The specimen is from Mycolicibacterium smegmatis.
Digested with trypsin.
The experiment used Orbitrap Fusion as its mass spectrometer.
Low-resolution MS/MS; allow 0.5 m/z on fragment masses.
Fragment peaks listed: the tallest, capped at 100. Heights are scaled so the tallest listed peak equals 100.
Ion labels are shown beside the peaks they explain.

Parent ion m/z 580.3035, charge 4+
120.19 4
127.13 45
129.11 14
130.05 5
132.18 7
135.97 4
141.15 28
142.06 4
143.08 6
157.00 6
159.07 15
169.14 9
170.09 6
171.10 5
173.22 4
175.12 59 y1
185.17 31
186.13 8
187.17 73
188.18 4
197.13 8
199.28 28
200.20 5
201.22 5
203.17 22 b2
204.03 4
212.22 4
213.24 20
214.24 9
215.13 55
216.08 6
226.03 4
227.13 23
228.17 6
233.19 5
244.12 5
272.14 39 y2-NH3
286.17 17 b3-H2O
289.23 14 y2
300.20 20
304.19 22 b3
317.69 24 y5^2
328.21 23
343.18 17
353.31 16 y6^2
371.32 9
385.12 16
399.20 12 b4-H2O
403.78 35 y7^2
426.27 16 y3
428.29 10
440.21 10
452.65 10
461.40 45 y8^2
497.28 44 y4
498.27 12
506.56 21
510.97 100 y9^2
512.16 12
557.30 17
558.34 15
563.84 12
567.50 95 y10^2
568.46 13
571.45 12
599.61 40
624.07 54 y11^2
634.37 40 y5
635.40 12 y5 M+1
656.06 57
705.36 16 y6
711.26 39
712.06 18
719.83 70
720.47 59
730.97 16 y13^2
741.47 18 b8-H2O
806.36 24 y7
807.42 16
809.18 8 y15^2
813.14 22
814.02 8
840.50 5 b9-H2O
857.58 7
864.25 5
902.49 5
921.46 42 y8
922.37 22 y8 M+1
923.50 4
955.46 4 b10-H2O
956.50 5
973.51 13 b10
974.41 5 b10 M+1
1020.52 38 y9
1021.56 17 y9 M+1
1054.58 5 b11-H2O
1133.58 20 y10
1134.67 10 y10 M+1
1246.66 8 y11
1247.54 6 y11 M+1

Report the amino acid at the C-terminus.
It is arginine (R).

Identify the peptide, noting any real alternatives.
AMTLVDAGVDVLIVDTAHAHNR (confident)

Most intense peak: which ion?
The ion y9^2 gives the peak at m/z 510.97; it corresponds to the last 9 residues (VDTAHAHNR), charge 2+.

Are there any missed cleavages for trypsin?
No missed sites.

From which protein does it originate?
Inosine-5'-monophosphate dehydrogenase (guaB, I7G4D6), residues 304 to 325.